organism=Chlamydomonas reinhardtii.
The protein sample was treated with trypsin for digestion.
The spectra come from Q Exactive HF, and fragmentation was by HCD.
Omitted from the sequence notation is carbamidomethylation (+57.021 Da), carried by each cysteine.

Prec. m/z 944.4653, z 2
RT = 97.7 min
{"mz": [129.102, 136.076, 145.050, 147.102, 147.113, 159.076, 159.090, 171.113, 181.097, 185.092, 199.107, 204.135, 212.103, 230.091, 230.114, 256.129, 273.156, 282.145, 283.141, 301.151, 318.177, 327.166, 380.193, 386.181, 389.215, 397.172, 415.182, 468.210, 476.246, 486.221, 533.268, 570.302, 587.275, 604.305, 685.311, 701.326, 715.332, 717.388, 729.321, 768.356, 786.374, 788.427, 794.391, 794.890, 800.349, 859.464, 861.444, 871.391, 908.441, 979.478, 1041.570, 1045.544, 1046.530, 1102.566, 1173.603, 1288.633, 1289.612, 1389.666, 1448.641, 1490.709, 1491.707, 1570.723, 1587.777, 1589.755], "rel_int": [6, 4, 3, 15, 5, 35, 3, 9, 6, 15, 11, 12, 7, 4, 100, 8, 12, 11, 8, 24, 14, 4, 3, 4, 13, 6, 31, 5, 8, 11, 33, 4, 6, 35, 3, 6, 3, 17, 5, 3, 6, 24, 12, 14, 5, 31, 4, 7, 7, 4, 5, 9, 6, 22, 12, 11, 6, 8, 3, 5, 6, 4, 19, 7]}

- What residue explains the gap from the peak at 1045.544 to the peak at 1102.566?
  The step is 57.022; glycine (G) has residue mass 57.021 and matches it.

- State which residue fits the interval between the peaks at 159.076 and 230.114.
  A gap of 71.038 fits alanine (A), residue mass 71.037.

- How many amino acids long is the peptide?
  It contains 21 residues.

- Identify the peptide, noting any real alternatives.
  TGAAPTTDAGWAALAGSANGK
Probability: 99%

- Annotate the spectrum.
  147.113 = y1 +K, 204.135 = y2 +G, 318.177 = y3 +N, 389.215 = y4 +A, 476.246 = y5 +S, 533.268 = y6 +G, 604.305 = y7 +A, 717.388 = y8 +L, 788.427 = y9 +A, 859.464 = y10 +A, 1045.544 = y11 +W, 1102.566 = y12 +G, 1173.603 = y13 +A, 1288.633 = y14 +D, 1389.666 = y15 +T, 1587.777 = y17 +PT, 794.391 = y17++, 159.076 = b2 +TG, 230.114 = b3 +A, 301.151 = b4 +A, 715.332 = b8, 129.102 = y1-H2O, 587.275 = y7-NH3, 212.103 = b3-H2O, 283.141 = b4-H2O, 380.193 = b5-H2O, 768.356 = b9-H2O, 273.156 = a4, 171.113 = int(PT-CO), 181.097 = int(PT-H2O), 199.107 = int(PT), 386.181 = int(AGWA), 415.182 = int(PTTD), 486.221 = int(PTTDA), 159.090 = imm. W, 794.890 = y17++ M+1

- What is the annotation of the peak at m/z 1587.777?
  The signal at m/z 1587.777 is annotated y17: the last 17 residues (PTTDAGWAALAGSANGK), charge 1+.

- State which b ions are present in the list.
  b2, b3, b4 and b8.

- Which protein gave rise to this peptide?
  Mastigoneme-like protein (Q8LRM7), residues 667 to 687; the same sequence is also encoded elsewhere (other genes: 1).

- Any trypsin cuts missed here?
  It has none.